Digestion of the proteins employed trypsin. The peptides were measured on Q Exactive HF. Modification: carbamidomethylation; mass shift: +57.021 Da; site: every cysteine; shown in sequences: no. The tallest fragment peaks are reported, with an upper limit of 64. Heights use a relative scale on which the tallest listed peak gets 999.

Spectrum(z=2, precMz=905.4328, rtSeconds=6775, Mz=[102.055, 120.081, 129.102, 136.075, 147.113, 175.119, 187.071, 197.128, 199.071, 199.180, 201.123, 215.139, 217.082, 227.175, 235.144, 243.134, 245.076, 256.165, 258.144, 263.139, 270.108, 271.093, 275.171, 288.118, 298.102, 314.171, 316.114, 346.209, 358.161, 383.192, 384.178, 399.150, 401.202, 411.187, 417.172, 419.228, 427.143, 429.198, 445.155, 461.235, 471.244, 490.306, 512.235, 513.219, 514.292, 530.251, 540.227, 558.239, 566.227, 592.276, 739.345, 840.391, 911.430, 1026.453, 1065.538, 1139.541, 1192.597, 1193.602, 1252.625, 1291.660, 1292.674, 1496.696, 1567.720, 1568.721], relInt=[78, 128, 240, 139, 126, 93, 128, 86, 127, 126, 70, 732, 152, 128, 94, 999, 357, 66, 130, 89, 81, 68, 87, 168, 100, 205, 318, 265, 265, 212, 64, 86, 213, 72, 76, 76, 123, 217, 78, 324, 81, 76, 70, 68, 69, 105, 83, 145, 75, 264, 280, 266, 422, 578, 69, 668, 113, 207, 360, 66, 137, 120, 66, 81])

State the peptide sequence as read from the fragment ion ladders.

The precursor at m/z 905.4328 with charge 2+ has a neutral mass of 1808.851 Da.

We read the y series from the C-terminus, starting from water plus a proton (19.018):
y1 147.113: +128.095 = K
y2 275.171: +128.058 = Q
y3 346.209: +71.038 = A
y4 461.235: +115.026 = D
y5 592.276: +131.041 = M
y6 739.345: +147.069 = F
y7 840.391: +101.046 = T
y8 911.430: +71.039 = A
y9 1026.453: +115.023 = D
y10 1139.541: +113.088 = L/I
y11 1252.625: +113.084 = L/I
y13 1496.696: +244.071 = perhaps D + E, or M(+15.99) + P (order unknown)
y14 1567.720: +71.024 = A
Subtracting the last y ion from MH+: 242.14 = perhaps E + L/I, or K + N (order unknown)

b series read N-terminus first; origin at a proton (1.007):
b2 243.134: +242.127 = perhaps E + L/I, or K + N (order unknown)
b3 314.171: +71.037 = A
b4 429.198: +115.027 = tentatively D
b5 558.239: +129.041 = E

These singly charged ions give only part of the sequence: {242.127}A{115.027}ELLDATFMDAQK. Any L could be I.

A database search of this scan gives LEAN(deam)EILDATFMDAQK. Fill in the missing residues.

LE weighs 242.127, for the gap of 242.127.
N(deam) weighs 115.027, for the gap of 115.027.
Whole peptide: calculated 1808.850 Da, measured 1808.851.

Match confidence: 0.99
Matched peaks: 243.134 = b2, 215.139 = a2, 1139.541 = y10, 1026.453 = y9, 911.430 = y8, 1252.625 = y11, 245.076 = internal-N(deam)E, 461.235 = y4, 316.114 = internal-EAN(deam), 739.345 = y6, 840.391 = y7, 346.209 = y3, 358.161 = internal-N(deam)EI, 592.276 = y5, 129.102 = y1-H2O, 429.198 = b4, 401.202 = a4, 314.171 = b3, 288.118 = internal-DAT, 217.082 = internal-N(deam)E-CO, 558.239 = b5, 258.144 = y2-NH3, 120.081 = F immonium, 227.175 = internal-IL, 187.071 = internal-AN(deam), 199.180 = internal-IL-CO, 147.113 = y1, 1496.696 = y13, 298.102 = internal-EAN(deam)-H2O, 275.171 = y2, 540.227 = b5-H2O, 471.244 = internal-N(deam)EIL, 270.108 = internal-DAT-H2O, 1568.721 = y14 13C, 102.055 = E immonium, 445.155 = internal-EAN(deam)E, 411.187 = b4-H2O, 1567.720 = y14